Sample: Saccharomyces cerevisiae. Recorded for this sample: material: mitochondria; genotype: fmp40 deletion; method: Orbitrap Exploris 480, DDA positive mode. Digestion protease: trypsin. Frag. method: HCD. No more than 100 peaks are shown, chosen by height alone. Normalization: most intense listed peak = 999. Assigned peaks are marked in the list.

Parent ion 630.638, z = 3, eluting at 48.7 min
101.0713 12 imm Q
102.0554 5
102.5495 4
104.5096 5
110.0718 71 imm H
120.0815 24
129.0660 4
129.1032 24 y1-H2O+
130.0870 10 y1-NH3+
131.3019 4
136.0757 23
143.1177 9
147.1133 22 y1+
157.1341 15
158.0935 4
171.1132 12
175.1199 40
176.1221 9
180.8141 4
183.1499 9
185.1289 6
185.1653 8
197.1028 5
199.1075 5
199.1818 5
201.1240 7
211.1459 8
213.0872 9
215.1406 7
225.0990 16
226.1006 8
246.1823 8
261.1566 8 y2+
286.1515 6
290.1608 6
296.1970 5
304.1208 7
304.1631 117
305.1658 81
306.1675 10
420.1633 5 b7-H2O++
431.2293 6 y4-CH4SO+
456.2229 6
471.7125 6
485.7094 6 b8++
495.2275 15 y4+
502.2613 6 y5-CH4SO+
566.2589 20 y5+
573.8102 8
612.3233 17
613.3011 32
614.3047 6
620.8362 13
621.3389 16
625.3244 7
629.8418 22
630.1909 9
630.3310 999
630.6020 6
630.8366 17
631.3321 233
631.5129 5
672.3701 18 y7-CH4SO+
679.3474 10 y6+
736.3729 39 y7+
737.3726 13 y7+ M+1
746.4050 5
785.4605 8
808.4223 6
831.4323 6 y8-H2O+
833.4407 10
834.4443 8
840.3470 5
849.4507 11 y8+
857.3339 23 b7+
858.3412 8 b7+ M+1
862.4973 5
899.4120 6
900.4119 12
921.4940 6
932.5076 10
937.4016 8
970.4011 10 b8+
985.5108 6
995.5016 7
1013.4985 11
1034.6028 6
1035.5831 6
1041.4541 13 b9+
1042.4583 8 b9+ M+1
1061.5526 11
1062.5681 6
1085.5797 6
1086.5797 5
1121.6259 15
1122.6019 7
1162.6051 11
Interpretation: DMHPM[Oxidation]TQLAIGLASM[Oxidation]NK, 0.65 or DM[Oxidation]HPMTQLAIGLASM[Oxidation]NK, 0.30
Positional isomers that this scan does not fully resolve.
Source protein: Citrate synthase 3, mitochondrial (CIT3, P43635)
Location: 159-175
Protein's organism: Saccharomyces cerevisiae